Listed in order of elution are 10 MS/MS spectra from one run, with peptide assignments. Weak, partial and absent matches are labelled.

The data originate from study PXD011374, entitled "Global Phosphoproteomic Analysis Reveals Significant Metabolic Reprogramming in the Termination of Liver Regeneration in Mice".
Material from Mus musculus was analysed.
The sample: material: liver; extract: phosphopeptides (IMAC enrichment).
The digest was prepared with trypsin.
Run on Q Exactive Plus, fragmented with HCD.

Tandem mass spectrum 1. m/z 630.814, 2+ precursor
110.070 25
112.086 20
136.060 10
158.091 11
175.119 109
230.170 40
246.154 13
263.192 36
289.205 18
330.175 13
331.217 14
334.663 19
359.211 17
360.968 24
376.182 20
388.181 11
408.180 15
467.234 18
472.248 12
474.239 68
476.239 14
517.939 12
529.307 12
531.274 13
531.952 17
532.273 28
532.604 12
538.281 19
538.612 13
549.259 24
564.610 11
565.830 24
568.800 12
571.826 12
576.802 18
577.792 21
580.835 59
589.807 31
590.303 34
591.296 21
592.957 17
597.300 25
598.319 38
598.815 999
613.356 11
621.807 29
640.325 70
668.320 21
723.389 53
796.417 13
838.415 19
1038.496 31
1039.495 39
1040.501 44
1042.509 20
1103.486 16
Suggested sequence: [TMT6plex]-EDGHM[Oxidation]VTAR
Posterior probability: 90%
Modified residues: a TMT 6/10/11-plex tag on the N-terminus and oxidation on M5
Monoisotopic mass: 1259.6131 Da
Peak annotations: 598.815 [parent-CH4SO^2] | 175.119 [y1] | 640.325 [a4] | 474.239 [b2] | 723.389 [y7-CH4SO] | 230.170 [intact tag] | 621.807 [parent-H2O^2] | 110.070 [imm H] | 668.320 [b4] | 112.086 [imm R-NH3] | 334.663 [b4^2] | 838.415 [y8-CH4SO] | 359.211 [b1] | 408.180 [b5^2] | 331.217 [a1] | 246.154 [y2] | 330.175 [y3-NH3] | 529.307 [y5-CH4SO] | 158.091 [y1-NH3]

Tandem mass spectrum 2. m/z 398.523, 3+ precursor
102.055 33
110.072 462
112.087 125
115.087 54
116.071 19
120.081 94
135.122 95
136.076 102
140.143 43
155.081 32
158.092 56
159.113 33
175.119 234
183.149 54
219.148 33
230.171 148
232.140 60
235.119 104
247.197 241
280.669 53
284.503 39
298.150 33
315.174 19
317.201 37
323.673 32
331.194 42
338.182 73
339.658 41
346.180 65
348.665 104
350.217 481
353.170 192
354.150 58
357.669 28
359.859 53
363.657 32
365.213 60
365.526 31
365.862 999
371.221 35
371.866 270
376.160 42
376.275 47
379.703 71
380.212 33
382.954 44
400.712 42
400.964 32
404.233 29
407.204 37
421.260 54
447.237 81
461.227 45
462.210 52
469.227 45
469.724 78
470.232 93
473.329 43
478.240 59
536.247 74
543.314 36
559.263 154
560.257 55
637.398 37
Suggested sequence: [TMT6plex]-SSRES[Phospho]YR
Posterior probability: 90%
Modified residues: a TMT 6/10/11-plex tag on the N-terminus and phosphorylation on S5
Monoisotopic mass: 1192.5441 Da
Peak annotations: 365.862 [parent-H3PO4^3] | 175.119 [y1] | 230.171 [intact tag] | 112.087 [imm R-NH3] | 136.076 [imm Y] | 536.247 [y4-H3PO4] | 338.182 [y2] | 379.703 [b5-H3PO4^2] | 158.092 [y1-NH3] | 280.669 [b3^2] | 461.227 [b6-H3PO4^2] | 317.201 [b1] | 407.204 [y3-H3PO4] | 543.314 [b3-NH3] | 102.055 [imm E] | 404.233 [b2]

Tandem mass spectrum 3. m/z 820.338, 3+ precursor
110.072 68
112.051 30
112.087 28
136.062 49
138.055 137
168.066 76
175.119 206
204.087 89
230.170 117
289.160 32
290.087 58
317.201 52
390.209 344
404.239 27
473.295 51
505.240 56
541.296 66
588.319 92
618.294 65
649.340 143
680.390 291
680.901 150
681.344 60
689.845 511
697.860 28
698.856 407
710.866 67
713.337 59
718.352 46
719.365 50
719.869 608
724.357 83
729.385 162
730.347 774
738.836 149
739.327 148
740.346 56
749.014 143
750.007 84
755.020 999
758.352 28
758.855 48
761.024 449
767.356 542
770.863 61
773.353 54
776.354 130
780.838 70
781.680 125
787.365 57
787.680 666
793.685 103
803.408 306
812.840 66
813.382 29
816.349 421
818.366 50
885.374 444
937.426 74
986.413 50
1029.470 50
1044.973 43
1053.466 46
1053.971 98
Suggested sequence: [TMT6plex]-SSHC[Carbamidomethyl]DS[Phospho]PPRSQT[Phospho]PQDTNR
Posterior probability: 85%
Alternatives: [TMT6plex]-SSHC[Carbamidomethyl]DS[Phospho]PPRS[Phospho]QTPQDTNR 15%
These differ only in where the modification sits.
Modified residues: a TMT 6/10/11-plex tag on the N-terminus, carbamidomethylation on C4, phosphorylation on S6 and phosphorylation on T12
Monoisotopic mass: 2457.9937 Da
Peak annotations, assuming the first: 730.347 [y6] | 787.680 [parent-H3PO4^3] | 689.845 [y12-H3PO4^2] | 885.374 [b6-H3PO4] | 816.349 [b5] | 390.209 [y3] | 175.119 [y1] | 738.836 [y12^2] | 230.170 [intact tag] | 110.072 [imm H] | 541.296 [b3] | 618.294 [b9-H3PO4^2] | 505.240 [y4] | 773.353 [y13-H3PO4^2] | 317.201 [b1] | 986.413 [b15-H3PO4^2] | 289.160 [y2] | 813.382 [y7-H3PO4] | 112.087 [imm R-NH3] | 404.239 [b2]

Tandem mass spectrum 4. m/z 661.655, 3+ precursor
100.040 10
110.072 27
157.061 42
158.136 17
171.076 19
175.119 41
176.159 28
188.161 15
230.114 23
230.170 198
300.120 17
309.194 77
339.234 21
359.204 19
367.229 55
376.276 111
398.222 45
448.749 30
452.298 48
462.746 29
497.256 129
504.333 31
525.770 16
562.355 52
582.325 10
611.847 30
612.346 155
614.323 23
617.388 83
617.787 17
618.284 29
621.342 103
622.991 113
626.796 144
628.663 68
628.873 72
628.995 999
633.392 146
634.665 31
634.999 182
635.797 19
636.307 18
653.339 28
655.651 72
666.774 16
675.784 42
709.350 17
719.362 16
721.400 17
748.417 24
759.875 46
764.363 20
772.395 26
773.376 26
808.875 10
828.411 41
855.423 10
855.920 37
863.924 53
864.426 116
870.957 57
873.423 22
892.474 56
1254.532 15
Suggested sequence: [TMT6plex]-HTGGGRES[Phospho]GSDAWK[TMT6plex]
Posterior probability: 99%
Modified residues: a TMT 6/10/11-plex tag on the N-terminus, phosphorylation on S8 and a TMT 6/10/11-plex tag on K14
Monoisotopic mass: 1981.9413 Da
Peak annotations: 628.995 [parent-H3PO4^3] | 230.170 [intact tag] | 633.392 [y3] | 626.796 [b11-H3PO4^2] | 497.256 [b8-H3PO4^2] | 376.276 [y1] | 655.651 [parent-H2O^3] | 892.474 [y6] | 367.229 [b1] | 562.355 [y2] | 759.875 [y13-H3PO4^2] | 398.222 [b6^2] | 675.784 [b11^2] | 462.746 [b7^2] | 110.072 [imm H] | 748.417 [y4] | 339.234 [a1] | 709.350 [y12-H3PO4^2] | 666.774 [b11-H2O^2] | 525.770 [b9-H3PO4^2] | 808.875 [y13^2] | 582.325 [b4]

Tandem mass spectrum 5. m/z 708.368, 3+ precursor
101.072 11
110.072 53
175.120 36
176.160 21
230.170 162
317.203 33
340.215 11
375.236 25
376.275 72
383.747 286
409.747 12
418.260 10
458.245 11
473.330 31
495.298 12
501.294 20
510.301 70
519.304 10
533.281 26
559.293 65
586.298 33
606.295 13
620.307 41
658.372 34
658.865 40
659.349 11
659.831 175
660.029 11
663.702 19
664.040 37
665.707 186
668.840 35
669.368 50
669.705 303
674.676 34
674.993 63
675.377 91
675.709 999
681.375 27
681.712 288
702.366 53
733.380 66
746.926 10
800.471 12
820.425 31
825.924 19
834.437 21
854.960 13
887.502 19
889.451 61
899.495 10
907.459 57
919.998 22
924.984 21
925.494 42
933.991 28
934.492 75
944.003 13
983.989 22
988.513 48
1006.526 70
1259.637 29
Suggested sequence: [TMT6plex]-SSESLSSVPSS[Phospho]PHRK[TMT6plex]
Posterior probability: 95%
Modified residues: a TMT 6/10/11-plex tag on the N-terminus, phosphorylation on S11 and a TMT 6/10/11-plex tag on K15
Monoisotopic mass: 2122.0825 Da
Peak annotations: 675.709 [parent-H3PO4^3] | 383.747 [y4^2] | 230.170 [intact tag] | 376.275 [y1] | 1006.526 [b8] | 510.301 [y7-H3PO4^2] | 559.293 [y7^2] | 889.451 [b7-H2O] | 907.459 [b7] | 702.366 [parent-H2O^3] | 110.072 [imm H] | 988.513 [b8-H2O] | 620.307 [b4] | 317.203 [b1] | 820.425 [b6] | 1259.637 [b11-H3PO4] | 533.281 [b3] | 375.236 [y4-NH3^2] | 854.960 [y14-H3PO4^2] | 458.245 [y5-H2O^2] | 418.260 [y5-H3PO4^2] | 746.926 [y12-H3PO4^2]

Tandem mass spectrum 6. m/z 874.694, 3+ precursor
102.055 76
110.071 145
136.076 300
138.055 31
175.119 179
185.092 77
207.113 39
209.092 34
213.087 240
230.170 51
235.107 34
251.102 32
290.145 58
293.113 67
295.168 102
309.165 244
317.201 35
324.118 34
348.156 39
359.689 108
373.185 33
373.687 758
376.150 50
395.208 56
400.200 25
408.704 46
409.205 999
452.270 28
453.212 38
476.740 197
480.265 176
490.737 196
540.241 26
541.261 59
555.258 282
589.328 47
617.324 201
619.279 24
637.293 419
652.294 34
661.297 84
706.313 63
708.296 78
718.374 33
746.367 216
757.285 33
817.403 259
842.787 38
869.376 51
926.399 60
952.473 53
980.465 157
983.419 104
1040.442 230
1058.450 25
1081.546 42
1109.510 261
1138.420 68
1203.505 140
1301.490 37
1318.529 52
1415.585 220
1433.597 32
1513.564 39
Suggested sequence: [TMT6plex]-SYHEAYEPDYGGGYS[Phospho]PSYDR
Posterior probability: 99%
Modified residues: a TMT 6/10/11-plex tag on the N-terminus and phosphorylation on S15
Monoisotopic mass: 2621.0587 Da
Peak annotations: 409.205 [b5^2] | 373.687 [b4^2] | 637.293 [y5] | 136.076 [imm Y] | 555.258 [b7^2] | 1109.510 [b7] | 817.403 [b5] | 309.165 [b3^2] | 213.087 [int. PD] | 1040.442 [y10-H3PO4] | 1415.585 [y13-H3PO4] | 746.367 [b4] | 617.324 [b3] | 490.737 [b6^2] | 175.119 [y1] | 480.265 [b2] | 980.465 [b6] | 110.071 [imm H] | 1203.505 [y11-H3PO4] | 983.419 [y9-H3PO4] | 661.297 [b9^2] | 708.296 [y13-H3PO4^2] | 185.092 [int. PS] | 102.055 [imm E] | 1138.420 [y10] | 293.113 [int. YE] | 706.313 [y6-H3PO4] | 926.399 [y8-H3PO4] | 290.145 [y2] | 952.473 [a6] | 1318.529 [y12-H3PO4] | 869.376 [y7-H3PO4] | 230.170 [intact tag] | 376.150 [int. PDY] | 589.328 [a3] | 207.113 [int. AY-CO] | 348.156 [int. PSY] | 1513.564 [y13] | 453.212 [y3] | 1301.490 [y11] | 317.201 [b1] | 652.294 [b9-H2O^2] | 235.107 [int. AY] | 757.285 [y13^2] | 718.374 [a4] | 251.102 [int. SY] | 452.270 [a2] | 540.241 [y4] | 400.200 [b5-H2O^2] | 619.279 [y5-H2O]

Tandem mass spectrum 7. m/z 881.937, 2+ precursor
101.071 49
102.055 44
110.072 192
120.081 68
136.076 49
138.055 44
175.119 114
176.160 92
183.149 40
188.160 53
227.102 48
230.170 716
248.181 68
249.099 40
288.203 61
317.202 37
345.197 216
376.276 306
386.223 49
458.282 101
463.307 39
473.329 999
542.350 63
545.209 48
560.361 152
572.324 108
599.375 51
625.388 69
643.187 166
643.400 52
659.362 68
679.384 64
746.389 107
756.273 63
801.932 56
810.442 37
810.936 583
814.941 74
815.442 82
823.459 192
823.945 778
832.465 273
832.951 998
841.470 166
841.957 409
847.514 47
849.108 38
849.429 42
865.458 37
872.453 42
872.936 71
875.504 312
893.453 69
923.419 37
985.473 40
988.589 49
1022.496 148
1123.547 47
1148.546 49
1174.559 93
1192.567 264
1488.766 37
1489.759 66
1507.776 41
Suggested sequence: [TMT6plex]-DLNSSFETS[Phospho]PK[TMT6plex]
Posterior probability: 80%
Alternatives: [TMT6plex]-DLNSSFET[Phospho]SPK[TMT6plex] 20%
These differ only in where the modification sits.
Peak annotations, assuming the first: 473.329 [y2] | 832.951 [parent-H3PO4^2] | 230.170 [intact tag] | 376.276 [y1] | 1192.567 [b9-H3PO4] | 345.197 [b1] | 1022.496 [b7] | 572.324 [b3] | 746.389 [b5] | 458.282 [b2] | 872.936 [parent-H2O^2] | 893.453 [b6] | 659.362 [b4] | 120.081 [imm F] | 542.350 [y3-H3PO4] | 643.400 [y4-H3PO4] | 1123.547 [b8] | 102.055 [imm E] | 865.458 [a6] | 317.202 [a1]

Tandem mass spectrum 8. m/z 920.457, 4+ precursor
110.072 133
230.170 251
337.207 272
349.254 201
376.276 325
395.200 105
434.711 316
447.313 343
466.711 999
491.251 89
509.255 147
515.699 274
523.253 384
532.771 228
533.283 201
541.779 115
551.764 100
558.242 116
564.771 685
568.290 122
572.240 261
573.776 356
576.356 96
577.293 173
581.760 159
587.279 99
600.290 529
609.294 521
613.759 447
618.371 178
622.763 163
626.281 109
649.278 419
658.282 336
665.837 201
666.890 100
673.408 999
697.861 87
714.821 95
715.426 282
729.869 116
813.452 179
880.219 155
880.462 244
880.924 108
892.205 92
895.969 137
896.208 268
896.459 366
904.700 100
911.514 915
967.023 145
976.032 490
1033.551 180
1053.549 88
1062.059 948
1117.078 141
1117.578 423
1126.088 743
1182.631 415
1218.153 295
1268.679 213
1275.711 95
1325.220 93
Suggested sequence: [TMT6plex]-S[Phospho]FSM[Oxidation]HDLTAIQGDEPVGHRPYQTLPEAK[TMT6plex]
Posterior probability: 60%
Alternatives: [TMT6plex]-SFS[Phospho]M[Oxidation]HDLTAIQGDEPVGHRPYQTLPEAK[TMT6plex] 40%
These differ only in where the modification sits.
Peak annotations, assuming the first: 673.408 [y4] | 466.711 [b6-H3PO4^2] | 1062.059 [y17^2] | 911.514 [y14^2] | 1126.088 [y18^2] | 609.294 [b9-H3PO4^2] | 976.032 [y15^2] | 613.759 [b8-H2O^2] | 1117.578 [y18-NH3^2] | 649.278 [b9-H2O^2] | 1182.631 [y19^2] | 523.253 [b7-H3PO4^2] | 573.776 [b8-H3PO4^2] | 447.313 [y2] | 658.282 [b9^2] | 376.276 [y1] | 1218.153 [y20^2] | 515.699 [b6^2] | 337.207 [y4^2] | 572.240 [b7^2] | 230.170 [intact tag] | 1268.679 [y21^2] | 665.837 [b10-H3PO4^2] | 1033.551 [y16^2] | 813.452 [y12^2] | 622.763 [b8^2] | 967.023 [y15-H2O^2] | 1117.078 [y18-H2O^2] | 895.969 [parent-H3PO4^4] | 110.072 [imm H] | 729.869 [b11-H3PO4^2] | 576.356 [y3] | 714.821 [b10^2] | 1275.711 [y9] | 1325.220 [y22^2] | 1053.549 [y17-NH3^2]

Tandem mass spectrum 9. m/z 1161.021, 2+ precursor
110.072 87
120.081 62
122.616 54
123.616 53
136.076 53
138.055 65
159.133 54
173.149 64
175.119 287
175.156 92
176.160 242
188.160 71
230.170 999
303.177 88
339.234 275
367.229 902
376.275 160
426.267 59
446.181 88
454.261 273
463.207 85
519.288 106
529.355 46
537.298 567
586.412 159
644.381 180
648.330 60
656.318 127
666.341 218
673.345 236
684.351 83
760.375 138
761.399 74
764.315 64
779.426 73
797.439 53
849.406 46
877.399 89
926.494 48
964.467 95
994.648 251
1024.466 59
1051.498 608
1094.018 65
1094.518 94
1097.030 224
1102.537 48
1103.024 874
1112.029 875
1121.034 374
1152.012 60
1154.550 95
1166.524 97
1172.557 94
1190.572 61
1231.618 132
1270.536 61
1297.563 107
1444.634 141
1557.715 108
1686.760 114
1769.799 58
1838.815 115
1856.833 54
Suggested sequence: [TMT6plex]-HST[Phospho]ELFMDSGFSPLC[Carbamidomethyl]QR
Posterior probability: 98%
Modified residues: a TMT 6/10/11-plex tag on the N-terminus, phosphorylation on T3 and carbamidomethylation on C15
Monoisotopic mass: 2320.0220 Da
Peak annotations: 230.170 [intact tag] | 367.229 [b1] | 1112.029 [parent-H3PO4^2] | 1051.498 [y9] | 537.298 [b3-H3PO4] | 175.119 [y1] | 339.234 [a1] | 454.261 [b2] | 673.345 [y5] | 666.341 [b4-H3PO4] | 1444.634 [y12] | 760.375 [y6] | 656.318 [y5-NH3] | 1686.760 [y14] | 1557.715 [y13] | 1297.563 [y11] | 1166.524 [y10] | 964.467 [y8] | 1172.557 [b8-H3PO4] | 877.399 [b5] | 446.181 [y3-NH3] | 303.177 [y2] | 110.072 [imm H] | 463.207 [y3] | 779.426 [b5-H3PO4] | 764.315 [b4] | 120.081 [imm F] | 1270.536 [b8] | 1152.012 [parent-H2O^2] | 1024.466 [b6] | 426.267 [a2] | 1769.799 [y15-H3PO4] | 1856.833 [y16-H3PO4] | 926.494 [b6-H3PO4] | 849.406 [a5]

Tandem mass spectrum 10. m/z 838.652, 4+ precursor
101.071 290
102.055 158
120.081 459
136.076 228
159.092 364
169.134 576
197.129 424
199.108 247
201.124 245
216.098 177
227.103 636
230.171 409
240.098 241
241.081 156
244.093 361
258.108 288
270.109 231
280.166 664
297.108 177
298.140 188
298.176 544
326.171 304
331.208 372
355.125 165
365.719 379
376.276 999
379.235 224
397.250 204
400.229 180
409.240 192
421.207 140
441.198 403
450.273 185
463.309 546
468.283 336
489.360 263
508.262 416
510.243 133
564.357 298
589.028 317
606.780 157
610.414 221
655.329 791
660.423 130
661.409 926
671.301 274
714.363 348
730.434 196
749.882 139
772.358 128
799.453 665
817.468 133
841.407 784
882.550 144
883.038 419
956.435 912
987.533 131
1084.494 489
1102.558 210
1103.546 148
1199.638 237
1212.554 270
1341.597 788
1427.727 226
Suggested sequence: [TMT6plex]-YDFWDQQEPVTVAPEVDTSSS[Phospho]PTSK[TMT6plex]
Posterior probability: 99%
Modified residues: a TMT 6/10/11-plex tag on the N-terminus, phosphorylation on S21 and a TMT 6/10/11-plex tag on K25
Monoisotopic mass: 3350.5637 Da
Peak annotations: 376.276 [y1] | 661.409 [y4] | 956.435 [b5] | 655.329 [b3] | 1341.597 [b8] | 841.407 [b4] | 280.166 [int. PVT-H2O] | 227.103 [int. EP] | 169.134 [int. PV-CO] | 463.309 [y2] | 298.176 [int. PVT] | 1084.494 [b6] | 120.081 [imm F] | 197.129 [int. PV] | 508.262 [b2] | 230.171 [intact tag] | 441.198 [int. PEVD] | 365.719 [y5-H3PO4^2] | 331.208 [y4^2] | 159.092 [imm W] | 244.093 [int. DQ] | 468.283 [int. PVTVA] | 326.171 [int. EPV] | 564.357 [y3] | 101.071 [imm Q] | 258.108 [int. QE] | 1212.554 [b7] | 199.108 [int. PT] | 201.124 [int. VT] | 240.098 [int. QE-H2O] | 136.076 [imm Y] | 730.434 [y5-H3PO4] | 298.140 [int. APE] | 216.098 [int. DQ-CO] | 102.055 [imm E] | 817.468 [y6-H3PO4] | 772.358 [y12^2]